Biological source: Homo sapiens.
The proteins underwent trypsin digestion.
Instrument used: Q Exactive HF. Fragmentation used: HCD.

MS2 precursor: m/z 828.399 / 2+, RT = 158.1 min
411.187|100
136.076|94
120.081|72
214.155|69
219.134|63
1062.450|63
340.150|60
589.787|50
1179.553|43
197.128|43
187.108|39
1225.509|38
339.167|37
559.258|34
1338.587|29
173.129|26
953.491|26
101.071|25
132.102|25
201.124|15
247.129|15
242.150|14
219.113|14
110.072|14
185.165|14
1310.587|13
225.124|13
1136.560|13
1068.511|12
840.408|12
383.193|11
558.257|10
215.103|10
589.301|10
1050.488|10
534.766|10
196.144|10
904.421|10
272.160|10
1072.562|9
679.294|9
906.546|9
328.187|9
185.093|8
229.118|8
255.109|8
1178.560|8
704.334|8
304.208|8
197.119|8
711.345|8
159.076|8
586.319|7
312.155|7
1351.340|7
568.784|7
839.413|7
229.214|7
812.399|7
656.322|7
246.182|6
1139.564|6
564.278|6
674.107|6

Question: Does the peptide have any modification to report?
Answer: No, there is none to report.

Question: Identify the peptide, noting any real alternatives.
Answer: DRFGIDDQDYLVSL
Estimated probability: 99%
Other possibilities: none

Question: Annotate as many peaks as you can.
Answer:
mz,ion
132.102,y1
219.134,y2
589.301,b5
704.334,b6
1062.450,b9
1225.509,b10
1338.587,b11
201.124,y2-18
255.109,b2-17
101.071,Q immonium
120.081,F immonium
136.076,Y immonium

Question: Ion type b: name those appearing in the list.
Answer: b5, b6, b9, b10 and b11.

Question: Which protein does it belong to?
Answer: Phosphatidylinositol 5-phosphate 4-kinase type-2 gamma (PIP4K2C, Q8TBX8), residues 113 to 126.

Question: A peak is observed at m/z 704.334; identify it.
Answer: The identity of the m/z 704.334 peak is b6: the first 6 residues (DRFGID), charge 1+.